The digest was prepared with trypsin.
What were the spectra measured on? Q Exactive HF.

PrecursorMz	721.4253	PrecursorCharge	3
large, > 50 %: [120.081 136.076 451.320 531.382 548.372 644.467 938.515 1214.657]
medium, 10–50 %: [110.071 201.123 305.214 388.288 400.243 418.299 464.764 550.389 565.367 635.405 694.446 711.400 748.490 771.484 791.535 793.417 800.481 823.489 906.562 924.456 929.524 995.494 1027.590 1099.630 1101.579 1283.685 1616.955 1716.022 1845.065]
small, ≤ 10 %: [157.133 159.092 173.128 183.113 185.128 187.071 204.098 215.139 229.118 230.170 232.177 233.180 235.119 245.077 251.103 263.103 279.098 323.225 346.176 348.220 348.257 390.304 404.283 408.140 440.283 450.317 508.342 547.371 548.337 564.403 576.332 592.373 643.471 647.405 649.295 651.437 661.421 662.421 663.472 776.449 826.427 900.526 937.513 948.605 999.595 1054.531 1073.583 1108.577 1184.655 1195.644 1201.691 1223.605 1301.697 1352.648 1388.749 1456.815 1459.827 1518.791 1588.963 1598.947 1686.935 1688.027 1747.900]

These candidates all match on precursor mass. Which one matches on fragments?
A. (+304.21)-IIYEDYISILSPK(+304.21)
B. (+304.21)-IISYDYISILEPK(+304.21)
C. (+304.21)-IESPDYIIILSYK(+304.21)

(+304.21)-IIYEDYISILSPK(+304.21), choice A. The b and y ions that match come to 13 for A, 4 for B and 2 for C.

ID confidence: confident, 99%
Labelled peaks:
* 451.320 = y1
* 548.372 = y2
* 635.405 = y3
* 748.490 = y4
* 948.605 = y6
* 418.299 = b1
* 531.382 = b2
* 694.446 = b3
* 823.489 = b4
* 938.515 = b5
* 1101.579 = b6
* 1214.657 = b7
* 1301.697 = b8
* 1283.685 = b8-H2O
* 390.304 = a1
* 1073.583 = a6
* 173.128 = IS-CO internal
* 183.113 = IS-H2O internal
* 201.123 = IS internal
* 245.077 = ED internal
* 251.103 = DY-CO internal
* 279.098 = DY internal
* 408.140 = YED internal
* 136.076 = imm. Y
* 305.214 = cleaved tag